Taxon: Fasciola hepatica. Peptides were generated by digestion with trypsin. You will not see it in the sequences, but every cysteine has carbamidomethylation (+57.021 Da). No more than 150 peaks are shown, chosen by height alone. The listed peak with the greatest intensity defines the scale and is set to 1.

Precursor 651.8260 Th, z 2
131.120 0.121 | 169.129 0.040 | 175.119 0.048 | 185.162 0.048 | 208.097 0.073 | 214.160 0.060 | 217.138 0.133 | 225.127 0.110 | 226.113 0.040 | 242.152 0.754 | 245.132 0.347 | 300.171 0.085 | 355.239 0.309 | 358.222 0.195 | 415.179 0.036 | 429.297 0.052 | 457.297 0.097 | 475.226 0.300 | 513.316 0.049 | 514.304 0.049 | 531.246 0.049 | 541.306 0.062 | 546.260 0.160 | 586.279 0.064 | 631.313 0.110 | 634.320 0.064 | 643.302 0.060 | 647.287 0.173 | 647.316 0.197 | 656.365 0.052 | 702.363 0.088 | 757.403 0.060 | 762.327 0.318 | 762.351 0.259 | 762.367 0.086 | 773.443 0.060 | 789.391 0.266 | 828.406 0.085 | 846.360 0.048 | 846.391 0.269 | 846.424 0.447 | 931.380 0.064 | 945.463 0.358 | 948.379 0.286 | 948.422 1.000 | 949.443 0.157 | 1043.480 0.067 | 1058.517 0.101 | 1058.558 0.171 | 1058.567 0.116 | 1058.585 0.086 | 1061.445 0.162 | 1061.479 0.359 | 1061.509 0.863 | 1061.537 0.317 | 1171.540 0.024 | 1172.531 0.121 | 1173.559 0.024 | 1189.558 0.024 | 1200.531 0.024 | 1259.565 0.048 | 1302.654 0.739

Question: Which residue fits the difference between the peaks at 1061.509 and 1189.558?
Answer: A difference of 128.049 is observed; it matches glutamine (Q), residue mass 128.059.

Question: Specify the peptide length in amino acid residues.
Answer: 11 residues in total.

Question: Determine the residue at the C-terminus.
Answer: Arginine, i.e. R.

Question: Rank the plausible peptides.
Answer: LQIWDTAGQDR
Confidence: confident

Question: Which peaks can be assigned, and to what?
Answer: y1 (175.119), b2-NH3 (225.127), b2 (242.152), int(IW) (300.171), b3 (355.239), y4 (475.226), a4 (513.316), y9++ (531.246), b4 (541.306), y5 (546.260), y10-H2O++ (586.279), parent-NH3++ (643.302), y6 (647.316), b6 (757.403), y7 (762.327), y8-NH3 (931.380), y8 (948.422), y9-H2O (1043.480), y9 (1061.509), y10-H2O (1171.540), y10-NH3 (1172.531), y10 (1189.558)

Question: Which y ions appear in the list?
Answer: y1, y4, y5, y6, y7, y8, y9 and y10.